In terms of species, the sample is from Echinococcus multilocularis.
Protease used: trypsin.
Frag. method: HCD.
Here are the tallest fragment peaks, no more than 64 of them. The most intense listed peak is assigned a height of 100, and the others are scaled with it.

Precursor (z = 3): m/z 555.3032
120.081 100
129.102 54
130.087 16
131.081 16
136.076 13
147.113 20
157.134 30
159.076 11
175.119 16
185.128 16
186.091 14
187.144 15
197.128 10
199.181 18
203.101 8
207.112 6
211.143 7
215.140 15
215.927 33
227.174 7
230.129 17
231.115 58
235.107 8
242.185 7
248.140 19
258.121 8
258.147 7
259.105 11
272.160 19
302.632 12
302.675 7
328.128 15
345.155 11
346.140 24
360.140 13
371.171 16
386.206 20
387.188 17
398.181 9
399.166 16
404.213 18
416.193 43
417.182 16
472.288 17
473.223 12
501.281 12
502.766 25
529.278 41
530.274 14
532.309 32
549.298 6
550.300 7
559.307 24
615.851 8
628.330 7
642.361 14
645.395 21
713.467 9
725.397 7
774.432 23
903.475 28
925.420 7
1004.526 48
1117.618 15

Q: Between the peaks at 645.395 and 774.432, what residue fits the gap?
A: It works out to 129.037, which fits glutamate (E) (residue mass 129.043).

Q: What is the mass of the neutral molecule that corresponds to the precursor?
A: (m/z − 1.00728) × 3 = 1662.888 Da.

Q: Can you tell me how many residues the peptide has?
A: A total of 14 residues.

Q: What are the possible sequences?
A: {"QFSAILTEEIKQEK": "99%"}

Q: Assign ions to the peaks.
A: {"147.113": "y1", "404.213": "y3", "532.309": "y4", "645.395": "y5", "774.432": "y6", "903.475": "y7", "1004.526": "y8", "502.766": "y8 2+", "1117.618": "y9", "559.307": "y9 2+", "615.851": "y10 2+", "129.102": "y1-H2O", "130.087": "y1-NH3", "258.147": "y2-H2O", "386.206": "y3-H2O", "387.188": "y3-NH3", "550.300": "y9-H2O 2+", "258.121": "b2-H2O", "259.105": "b2-NH3", "345.155": "b3-H2O", "346.140": "b3-NH3", "416.193": "b4-H2O", "417.182": "b4-NH3", "529.278": "b5-H2O", "642.361": "b6-H2O", "248.140": "a2", "549.298": "parent-H2O 3+", "131.081": "int SA-CO", "157.134": "int AI-CO", "159.076": "int SA", "185.128": "int AI", "187.144": "int LT-CO", "197.128": "int LT-H2O", "199.181": "int IL-CO", "207.112": "int FS-CO", "215.140": "int LT", "227.174": "int IL", "235.107": "int FS", "242.185": "int IK", "272.160": "int SAI", "360.140": "int TEE", "473.223": "int LTEE", "120.081": "immonium F"}

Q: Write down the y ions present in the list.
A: y1, y3, y4, y5, y6, y7, y8, y9 and y10.

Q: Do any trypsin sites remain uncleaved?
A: After K11; 1 in total.

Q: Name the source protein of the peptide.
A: Complement component 1 Q subcomponent binding (EmuJ_000940000, A0A068YH94), residues 50 to 63.

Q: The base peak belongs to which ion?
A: m/z 120.081 is labelled immonium F, which refers to the immonium ion of phenylalanine.